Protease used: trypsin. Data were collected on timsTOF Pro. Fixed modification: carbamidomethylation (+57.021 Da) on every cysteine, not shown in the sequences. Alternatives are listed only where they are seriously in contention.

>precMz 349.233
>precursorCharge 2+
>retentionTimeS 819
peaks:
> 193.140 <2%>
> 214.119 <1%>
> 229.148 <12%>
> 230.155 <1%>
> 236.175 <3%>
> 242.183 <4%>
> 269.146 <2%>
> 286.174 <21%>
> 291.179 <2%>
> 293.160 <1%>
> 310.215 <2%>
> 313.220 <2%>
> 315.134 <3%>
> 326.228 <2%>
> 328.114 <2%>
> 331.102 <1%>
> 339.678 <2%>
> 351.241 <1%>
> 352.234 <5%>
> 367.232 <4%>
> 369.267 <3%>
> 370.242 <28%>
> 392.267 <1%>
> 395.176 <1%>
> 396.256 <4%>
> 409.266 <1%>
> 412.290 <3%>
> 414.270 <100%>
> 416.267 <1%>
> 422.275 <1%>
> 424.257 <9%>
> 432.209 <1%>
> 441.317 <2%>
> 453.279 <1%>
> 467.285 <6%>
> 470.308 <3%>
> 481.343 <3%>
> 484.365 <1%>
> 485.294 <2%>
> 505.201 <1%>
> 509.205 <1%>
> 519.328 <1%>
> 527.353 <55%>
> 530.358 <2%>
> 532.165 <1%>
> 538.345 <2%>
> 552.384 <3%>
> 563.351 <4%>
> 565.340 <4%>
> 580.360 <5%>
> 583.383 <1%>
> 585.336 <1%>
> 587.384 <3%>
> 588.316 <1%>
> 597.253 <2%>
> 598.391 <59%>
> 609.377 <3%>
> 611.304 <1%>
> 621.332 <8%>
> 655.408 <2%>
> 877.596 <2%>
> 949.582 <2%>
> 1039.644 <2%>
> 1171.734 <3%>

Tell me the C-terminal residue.
Leucine or isoleucine (L/I)

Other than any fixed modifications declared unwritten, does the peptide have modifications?
The answer is no.

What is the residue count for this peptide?
7 residues long.

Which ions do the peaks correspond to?
y3 +GPL 286.17 | y4 +K 414.27 | y5 +I 527.35 | y6 +A 598.39 | b4 412.29 | y4-18 396.26 | internal-IK 242.18 | internal-AIK 313.22 | internal-AIKG 370.24

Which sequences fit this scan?
VAIKGPL
Estimated probability: 95%
Competing matches: none found

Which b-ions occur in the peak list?
b4.